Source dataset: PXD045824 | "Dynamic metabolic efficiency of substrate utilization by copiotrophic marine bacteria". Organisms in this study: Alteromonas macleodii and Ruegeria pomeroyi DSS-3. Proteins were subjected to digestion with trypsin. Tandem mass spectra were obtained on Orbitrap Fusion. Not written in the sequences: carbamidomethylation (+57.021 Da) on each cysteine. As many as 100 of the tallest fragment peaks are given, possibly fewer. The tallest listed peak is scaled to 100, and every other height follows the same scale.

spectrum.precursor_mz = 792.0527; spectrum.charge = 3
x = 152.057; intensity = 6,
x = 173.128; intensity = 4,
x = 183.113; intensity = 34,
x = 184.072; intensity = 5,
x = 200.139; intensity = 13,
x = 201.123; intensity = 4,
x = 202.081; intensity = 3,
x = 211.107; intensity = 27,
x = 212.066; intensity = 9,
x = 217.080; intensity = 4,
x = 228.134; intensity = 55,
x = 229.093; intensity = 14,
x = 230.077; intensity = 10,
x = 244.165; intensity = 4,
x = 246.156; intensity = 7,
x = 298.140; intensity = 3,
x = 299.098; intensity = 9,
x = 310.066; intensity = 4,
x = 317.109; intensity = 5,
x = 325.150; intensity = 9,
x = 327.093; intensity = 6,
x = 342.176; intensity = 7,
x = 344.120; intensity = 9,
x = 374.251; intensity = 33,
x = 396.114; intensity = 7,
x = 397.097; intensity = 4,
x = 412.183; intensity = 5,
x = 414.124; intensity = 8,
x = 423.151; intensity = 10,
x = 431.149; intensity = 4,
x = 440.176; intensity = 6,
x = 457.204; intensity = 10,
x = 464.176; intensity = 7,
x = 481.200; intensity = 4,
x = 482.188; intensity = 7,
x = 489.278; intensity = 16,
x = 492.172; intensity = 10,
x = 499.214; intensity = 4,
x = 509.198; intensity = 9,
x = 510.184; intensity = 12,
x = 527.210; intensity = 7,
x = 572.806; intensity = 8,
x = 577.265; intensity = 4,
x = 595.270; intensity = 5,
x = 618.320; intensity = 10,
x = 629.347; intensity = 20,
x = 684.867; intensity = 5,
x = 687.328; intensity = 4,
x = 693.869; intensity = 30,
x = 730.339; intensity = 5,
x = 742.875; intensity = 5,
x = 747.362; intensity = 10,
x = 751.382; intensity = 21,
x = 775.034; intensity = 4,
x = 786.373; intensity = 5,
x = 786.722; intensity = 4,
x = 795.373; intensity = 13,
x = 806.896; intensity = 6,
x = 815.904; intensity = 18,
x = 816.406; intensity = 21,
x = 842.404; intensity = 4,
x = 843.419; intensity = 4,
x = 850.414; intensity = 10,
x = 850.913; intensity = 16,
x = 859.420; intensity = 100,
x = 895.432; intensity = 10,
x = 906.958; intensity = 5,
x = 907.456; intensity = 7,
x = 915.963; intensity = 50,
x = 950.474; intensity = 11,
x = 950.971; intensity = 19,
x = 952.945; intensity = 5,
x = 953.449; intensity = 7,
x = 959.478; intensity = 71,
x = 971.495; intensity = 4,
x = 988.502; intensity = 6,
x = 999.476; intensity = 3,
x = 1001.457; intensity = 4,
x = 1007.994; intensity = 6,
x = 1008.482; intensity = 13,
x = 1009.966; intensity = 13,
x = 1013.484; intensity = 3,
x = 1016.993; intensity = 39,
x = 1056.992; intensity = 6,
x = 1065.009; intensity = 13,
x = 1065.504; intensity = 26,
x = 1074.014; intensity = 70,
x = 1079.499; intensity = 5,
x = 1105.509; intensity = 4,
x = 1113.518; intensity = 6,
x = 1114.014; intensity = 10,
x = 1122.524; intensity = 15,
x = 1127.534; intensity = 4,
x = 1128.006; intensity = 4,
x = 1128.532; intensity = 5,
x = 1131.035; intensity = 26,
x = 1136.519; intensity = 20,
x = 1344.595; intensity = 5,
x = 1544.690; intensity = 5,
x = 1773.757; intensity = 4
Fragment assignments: 374.251 is y3 +RAK, 489.278 is y4 +D, 618.320 is y5 +E, 747.362 is y6 +E, 988.502 is y8 +QI, 572.806 is y9 2+ +R, 629.347 is y10 2+ +I, 693.869 is y11 2+ +E, 751.382 is y12 2+ +D, 815.904 is y13 2+ +E, 859.420 is y14 2+ +S, 915.963 is y15 2+ +L, 959.478 is y16 2+ +S, 1016.993 is y17 2+ +D, 1074.014 is y18 2+ +N, 1131.035 is y19 2+ +N, 228.134 is b2 +LN, 342.176 is b3 +N, 457.204 is b4 +D, 201.123 is y2-NH3, 730.339 is y6-NH3, 843.419 is y7-NH3, 684.867 is y11-H2O 2+, 742.875 is y12-NH3 2+, 806.896 is y13-H2O 2+, 850.414 is y14-H2O 2+, 850.913 is y14-NH3 2+, 906.958 is y15-H2O 2+, 907.456 is y15-NH3 2+, 950.474 is y16-H2O 2+, 950.971 is y16-NH3 2+, 1007.994 is y17-H2O 2+, 1008.482 is y17-NH3 2+, 1065.009 is y18-H2O 2+, 1065.504 is y18-NH3 2+, 1122.524 is y19-NH3 2+, 211.107 is b2-NH3, 325.150 is b3-NH3, 440.176 is b4-NH3, 527.210 is b5-NH3, 1105.509 is b19-H2O 2+, 200.139 is a2, 786.373 is precursor-NH3 3+, 202.081 is int. ND-CO, 217.080 is int. SE, 229.093 is int. NN, 230.077 is int. ND, 299.098 is int. NDS-H2O, 317.109 is int. NDS, 344.120 is int. NND, 431.149 is int. NNDS, 816.406 is y13 2+ 13C
Rank 1: LNNDSLSEDEIRQIEEDRAK
Reliability: 0.99
Molecular formula: C96H160N30O40
Calculated monoisotopic mass: 2373.1408 Da
Precursor mass error: -1.9 ppm
Share of listed intensity explained: 74%
Cleavages seen: 16 of 19
Source protein: Carboxyl-terminal protease family protein (SPO3812, Q5LLV9)
Location: 393-412
Species: Ruegeria pomeroyi
Neutral mass: 2373.136 Da
Order not fixed by the main ion series: Q13-I14, R18-K20